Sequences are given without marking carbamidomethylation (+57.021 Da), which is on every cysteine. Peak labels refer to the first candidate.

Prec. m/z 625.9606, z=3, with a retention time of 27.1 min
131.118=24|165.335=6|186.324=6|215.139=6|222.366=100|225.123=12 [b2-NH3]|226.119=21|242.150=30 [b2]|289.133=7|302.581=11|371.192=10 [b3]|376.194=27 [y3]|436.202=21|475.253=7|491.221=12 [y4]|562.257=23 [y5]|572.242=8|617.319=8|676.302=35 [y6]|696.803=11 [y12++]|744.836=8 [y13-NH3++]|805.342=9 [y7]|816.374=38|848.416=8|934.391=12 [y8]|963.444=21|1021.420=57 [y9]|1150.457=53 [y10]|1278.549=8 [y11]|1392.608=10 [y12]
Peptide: LQEINKESEENADNSR - very high, 99%
Formula: C74H122N24O33; Calculated mass: 1874.8606 Da; Error: -0.3 ppm; Explained intensity: 52%; Cleavages seen: 12 of 15; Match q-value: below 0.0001; From protein: ABC transporter B family member 4 (KK1_003902, A0A151SS42); Residues: 618-633; Neutral mass: 1874.860 Da

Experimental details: The sample is from Cajanus cajan. Enzyme: trypsin. Instrument | Q Exactive HF.